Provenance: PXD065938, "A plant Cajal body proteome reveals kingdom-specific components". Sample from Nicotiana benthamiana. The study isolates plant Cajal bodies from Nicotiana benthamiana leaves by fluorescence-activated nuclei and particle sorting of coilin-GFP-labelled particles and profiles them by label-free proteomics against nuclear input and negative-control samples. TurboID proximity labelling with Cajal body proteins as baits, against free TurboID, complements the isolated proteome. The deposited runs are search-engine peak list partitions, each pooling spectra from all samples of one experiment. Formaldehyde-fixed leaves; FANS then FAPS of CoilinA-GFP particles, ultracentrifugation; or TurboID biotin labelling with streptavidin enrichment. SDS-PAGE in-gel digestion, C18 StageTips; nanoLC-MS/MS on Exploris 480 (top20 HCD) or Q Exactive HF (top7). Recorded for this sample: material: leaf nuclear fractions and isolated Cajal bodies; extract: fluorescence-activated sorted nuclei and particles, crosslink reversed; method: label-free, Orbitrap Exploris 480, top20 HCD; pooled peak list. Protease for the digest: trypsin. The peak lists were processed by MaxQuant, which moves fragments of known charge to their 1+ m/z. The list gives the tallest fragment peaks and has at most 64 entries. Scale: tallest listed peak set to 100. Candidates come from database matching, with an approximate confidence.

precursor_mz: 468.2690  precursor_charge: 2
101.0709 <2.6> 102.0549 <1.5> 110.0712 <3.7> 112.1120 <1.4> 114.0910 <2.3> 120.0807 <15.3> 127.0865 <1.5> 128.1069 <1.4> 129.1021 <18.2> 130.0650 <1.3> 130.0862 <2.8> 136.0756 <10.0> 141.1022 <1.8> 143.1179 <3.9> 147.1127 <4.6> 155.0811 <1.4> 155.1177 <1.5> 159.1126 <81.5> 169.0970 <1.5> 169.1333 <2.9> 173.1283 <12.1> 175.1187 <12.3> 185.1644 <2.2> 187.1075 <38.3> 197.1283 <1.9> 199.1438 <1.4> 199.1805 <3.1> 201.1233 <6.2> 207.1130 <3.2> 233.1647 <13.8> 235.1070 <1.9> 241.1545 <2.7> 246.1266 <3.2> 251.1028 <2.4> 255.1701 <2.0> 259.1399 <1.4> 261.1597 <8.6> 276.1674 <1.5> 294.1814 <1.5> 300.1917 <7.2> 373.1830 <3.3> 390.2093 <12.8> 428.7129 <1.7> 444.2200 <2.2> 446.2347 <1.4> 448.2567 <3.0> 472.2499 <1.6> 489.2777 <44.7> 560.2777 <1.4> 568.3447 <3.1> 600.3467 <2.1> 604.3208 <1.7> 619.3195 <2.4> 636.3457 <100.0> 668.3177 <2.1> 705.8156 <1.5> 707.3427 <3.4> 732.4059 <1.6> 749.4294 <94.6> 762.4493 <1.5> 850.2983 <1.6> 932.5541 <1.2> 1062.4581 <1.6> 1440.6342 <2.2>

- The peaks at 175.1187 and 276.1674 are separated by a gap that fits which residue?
  Gap 101.0487: threonine (T), residue mass 101.0477.

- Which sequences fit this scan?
  SVIFVNTR (99%)

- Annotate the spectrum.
  636.3457 -> y5 | 749.4294 -> y6 | 159.1126 -> a2 | 489.2777 -> y4 | 187.1075 -> b2 | 120.0807 -> Imm-F | 233.1647 -> int(IF-28) | 390.2093 -> y3 | 175.1187 -> y1 | 261.1597 -> int(IF) | 300.1917 -> b3 | 373.1830 -> y3-17 | 619.3195 -> y5-17 | 472.2499 -> y4-17 | 732.4059 -> y6-17 | 169.0970 -> b2-18 | 276.1674 -> y2 | 259.1399 -> y2-17

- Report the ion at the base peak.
  m/z 636.3457: y5, the last 5 residues (FVNTR), charge 1+.

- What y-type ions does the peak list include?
  y1, y2, y3, y4, y5 and y6.

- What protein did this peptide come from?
  Eukaryotic initiation factor 4A-10 (P41382, Nicotiana tabacum), residues 282 to 289; it is shared, with other genes numbering 27.

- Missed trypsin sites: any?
  None present.